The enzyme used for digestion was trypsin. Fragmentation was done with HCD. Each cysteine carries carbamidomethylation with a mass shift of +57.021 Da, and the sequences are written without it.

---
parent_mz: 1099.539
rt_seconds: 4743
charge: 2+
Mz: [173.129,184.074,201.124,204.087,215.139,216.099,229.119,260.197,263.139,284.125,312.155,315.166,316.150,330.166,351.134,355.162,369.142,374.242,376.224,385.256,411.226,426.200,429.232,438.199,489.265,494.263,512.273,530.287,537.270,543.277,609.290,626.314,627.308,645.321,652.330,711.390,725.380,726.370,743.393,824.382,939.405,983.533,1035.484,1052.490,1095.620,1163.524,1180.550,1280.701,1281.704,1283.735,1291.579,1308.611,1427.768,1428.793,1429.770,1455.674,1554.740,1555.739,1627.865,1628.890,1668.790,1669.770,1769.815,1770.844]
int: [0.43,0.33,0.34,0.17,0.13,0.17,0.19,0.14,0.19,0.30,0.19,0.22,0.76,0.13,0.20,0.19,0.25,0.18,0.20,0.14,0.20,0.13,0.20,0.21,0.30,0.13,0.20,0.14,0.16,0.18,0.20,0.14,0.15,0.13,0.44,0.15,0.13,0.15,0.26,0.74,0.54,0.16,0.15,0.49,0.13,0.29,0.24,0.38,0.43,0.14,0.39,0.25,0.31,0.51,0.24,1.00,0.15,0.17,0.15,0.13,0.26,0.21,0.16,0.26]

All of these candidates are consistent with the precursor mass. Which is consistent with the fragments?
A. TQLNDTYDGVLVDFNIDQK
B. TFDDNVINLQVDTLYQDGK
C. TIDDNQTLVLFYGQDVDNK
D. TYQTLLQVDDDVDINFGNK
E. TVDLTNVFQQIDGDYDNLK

Chosen: E (TVDLTNVFQQIDGDYDNLK).

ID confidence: 99%
Fragment ions: 173.129 is a2 | 201.124 is b2 | 215.139 is LT internal | 216.099 is TN internal | 229.119 is DL internal | 260.197 is y2 | 312.155 is DLT-18 internal | 315.166 is TNV internal | 316.150 is b3 | 330.166 is DLT internal | 374.242 is y3 | 411.226 is b4-18 | 429.232 is b4 | 489.265 is y4 | 512.273 is b5-18 | 530.287 is b5 | 626.314 is b6-18 | 652.330 is y5 | 725.380 is b7-18 | 726.370 is b7-17 | 743.393 is b7 | 824.382 is y7 | 939.405 is y8 | 1052.490 is y9 | 1163.524 is y10-17 | 1180.550 is y10 | 1291.579 is y11-17 | 1308.611 is y11 | 1455.674 is y12 | 1554.740 is y13 | 1555.739 is y13 iso1 | 1668.790 is y14 | 1769.815 is y15